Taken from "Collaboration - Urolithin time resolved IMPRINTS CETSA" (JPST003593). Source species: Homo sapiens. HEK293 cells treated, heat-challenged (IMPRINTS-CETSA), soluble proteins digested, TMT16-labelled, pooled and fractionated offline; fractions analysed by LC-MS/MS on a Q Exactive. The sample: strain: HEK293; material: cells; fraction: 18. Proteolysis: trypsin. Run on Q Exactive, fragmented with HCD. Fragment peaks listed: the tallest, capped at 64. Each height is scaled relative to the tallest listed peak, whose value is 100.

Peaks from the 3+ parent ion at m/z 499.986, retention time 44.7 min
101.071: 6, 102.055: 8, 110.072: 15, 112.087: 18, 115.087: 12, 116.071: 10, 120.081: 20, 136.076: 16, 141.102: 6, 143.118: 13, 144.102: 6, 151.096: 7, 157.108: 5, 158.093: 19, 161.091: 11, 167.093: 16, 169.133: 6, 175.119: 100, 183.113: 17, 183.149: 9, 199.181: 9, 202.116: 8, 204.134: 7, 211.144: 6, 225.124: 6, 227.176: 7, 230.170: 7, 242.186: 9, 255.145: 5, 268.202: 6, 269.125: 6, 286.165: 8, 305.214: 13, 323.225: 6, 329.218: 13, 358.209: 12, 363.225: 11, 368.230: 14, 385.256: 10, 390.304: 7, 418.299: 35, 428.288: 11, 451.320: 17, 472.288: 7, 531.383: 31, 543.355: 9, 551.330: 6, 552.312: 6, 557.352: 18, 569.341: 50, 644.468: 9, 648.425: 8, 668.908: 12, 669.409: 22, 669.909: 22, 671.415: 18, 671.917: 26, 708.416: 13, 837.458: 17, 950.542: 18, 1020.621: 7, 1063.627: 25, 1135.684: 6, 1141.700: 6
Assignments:
102.055 → E immonium
112.087 → R-17 immonium
157.108 → y(1)-18
158.093 → y(1)-17
175.119 → y(1)
183.149 → int(PI-28)
199.181 → int(LL-28)
211.144 → int(PI)
227.176 → int(LL)
305.214 → cleaved tag
363.225 → y(6)^2+
368.230 → y(3)-17
385.256 → y(3)
390.304 → a(1)
418.299 → b(1)
472.288 → y(4)
531.383 → b(2)
551.330 → y(5)-18
552.312 → y(5)-17
557.352 → b(7)^2+
569.341 → y(5)
644.468 → b(3)
708.416 → y(6)-17
837.458 → y(7)-17
950.542 → y(8)-17
1063.627 → y(9)-17
Suggested sequence: [TMTpro]-LLLERPSPIR
How sure: 0.99
Not ruled out: n/a
Calculated mass: 1496.9363 Da
Cleavages seen: 8 of 9
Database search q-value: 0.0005
Protein match: RNA-binding protein 15 (RBM15, Q96T37)
Protein positions: 694-703
Taxon: Homo sapiens
Order taken from the database: P8-I9